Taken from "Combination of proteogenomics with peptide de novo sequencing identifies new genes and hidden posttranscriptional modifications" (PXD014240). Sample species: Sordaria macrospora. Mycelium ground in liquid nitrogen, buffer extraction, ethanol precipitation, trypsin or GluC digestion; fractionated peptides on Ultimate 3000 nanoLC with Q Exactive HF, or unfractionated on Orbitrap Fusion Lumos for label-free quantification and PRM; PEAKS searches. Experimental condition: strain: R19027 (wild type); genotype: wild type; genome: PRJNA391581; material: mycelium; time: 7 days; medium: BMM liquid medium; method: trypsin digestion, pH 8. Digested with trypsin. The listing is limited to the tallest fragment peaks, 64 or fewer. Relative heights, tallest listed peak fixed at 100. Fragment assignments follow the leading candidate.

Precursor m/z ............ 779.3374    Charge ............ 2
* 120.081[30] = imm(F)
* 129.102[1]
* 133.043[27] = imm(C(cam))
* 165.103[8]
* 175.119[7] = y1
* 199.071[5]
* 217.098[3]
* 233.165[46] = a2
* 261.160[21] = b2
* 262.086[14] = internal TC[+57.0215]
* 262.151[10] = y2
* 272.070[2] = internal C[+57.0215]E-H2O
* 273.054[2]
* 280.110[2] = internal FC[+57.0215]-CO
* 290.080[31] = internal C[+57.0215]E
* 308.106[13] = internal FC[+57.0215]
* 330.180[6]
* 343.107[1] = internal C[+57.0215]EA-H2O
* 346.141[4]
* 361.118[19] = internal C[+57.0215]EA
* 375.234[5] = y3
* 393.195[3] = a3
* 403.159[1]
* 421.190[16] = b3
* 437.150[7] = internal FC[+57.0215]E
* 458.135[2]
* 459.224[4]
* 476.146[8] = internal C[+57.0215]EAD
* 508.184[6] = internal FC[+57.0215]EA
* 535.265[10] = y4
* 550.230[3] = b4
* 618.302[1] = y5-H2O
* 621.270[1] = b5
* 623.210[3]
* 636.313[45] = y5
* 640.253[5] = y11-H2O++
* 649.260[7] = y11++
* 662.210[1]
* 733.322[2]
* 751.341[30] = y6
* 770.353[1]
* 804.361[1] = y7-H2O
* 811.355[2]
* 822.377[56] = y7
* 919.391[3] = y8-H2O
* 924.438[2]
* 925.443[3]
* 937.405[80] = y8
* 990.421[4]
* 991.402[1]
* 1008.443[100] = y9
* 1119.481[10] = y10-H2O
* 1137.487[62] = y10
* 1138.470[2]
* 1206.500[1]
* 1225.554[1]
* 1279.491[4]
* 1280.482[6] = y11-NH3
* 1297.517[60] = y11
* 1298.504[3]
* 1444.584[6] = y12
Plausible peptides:
* IFC[+57.0215]EADADTC[+57.0215]LSR (prob. 99%)
PTMs: carbamidomethylation on C3 and carbamidomethylation on C10 | Monoisotopic mass: 1556.6599 Da | Mass error: +0.2 ppm | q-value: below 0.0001 | Source protein: Uridine kinase (SMACR_07177, A0A8S8ZQK3) | Location: 183-195 | Taxon: Sordaria macrospora | Order taken from the database: none